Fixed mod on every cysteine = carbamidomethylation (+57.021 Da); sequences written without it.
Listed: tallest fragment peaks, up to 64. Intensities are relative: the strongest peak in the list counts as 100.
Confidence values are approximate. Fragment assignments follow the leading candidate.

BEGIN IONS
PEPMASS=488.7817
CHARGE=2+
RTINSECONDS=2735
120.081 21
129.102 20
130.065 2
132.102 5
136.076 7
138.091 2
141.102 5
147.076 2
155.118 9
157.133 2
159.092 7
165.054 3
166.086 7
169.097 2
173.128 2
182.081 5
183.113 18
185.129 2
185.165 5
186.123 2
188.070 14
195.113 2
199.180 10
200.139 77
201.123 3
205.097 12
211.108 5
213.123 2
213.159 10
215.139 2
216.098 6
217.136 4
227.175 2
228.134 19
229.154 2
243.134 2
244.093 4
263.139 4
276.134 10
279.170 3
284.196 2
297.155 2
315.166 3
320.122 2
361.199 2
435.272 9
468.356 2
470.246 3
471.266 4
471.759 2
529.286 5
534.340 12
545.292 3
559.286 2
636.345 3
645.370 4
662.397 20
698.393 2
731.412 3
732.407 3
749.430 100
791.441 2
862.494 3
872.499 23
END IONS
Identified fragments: y1 +L 132.10, y2 +F 279.17, y3 +R 435.27, y4 +V 534.34, y5 +Q 662.40, y6 +S 749.43, b2 +NL 228.13, b3 +S 315.17, b6 +QVR 698.39, y5-NH3 645.37, y6-NH3 732.41, b2-NH3 211.11, b3-H2O 297.16, a2 200.14, int(LS-CO) 173.13, int(LS-H2O) 183.11, int(LS) 201.12, int(SQ) 216.10, int(SQVR) 471.27, Imm-F 120.08
Putative peptide: NLSQVRFL, probability 99%
PTMs: none
Chemical formula: C44H73N13O12
Matched intensity: 59%
From protein: ATP-dependent RNA helicase DDX1 (DDX1, Q92499)
Protein positions: 360-367
Precursor neutral mass: 975.549 Da
Residues whose order the peaks leave open: N1-L2

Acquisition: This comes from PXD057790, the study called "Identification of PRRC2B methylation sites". The sample material stems from Homo sapiens. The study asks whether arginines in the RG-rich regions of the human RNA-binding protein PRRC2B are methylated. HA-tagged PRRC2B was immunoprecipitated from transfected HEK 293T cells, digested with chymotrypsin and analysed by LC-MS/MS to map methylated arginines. Sample details: strain: HEK 293T; extract: chymotrypsin digest. The protease used was chymotrypsin. Spectra were recorded on Q Exactive using HCD fragmentation.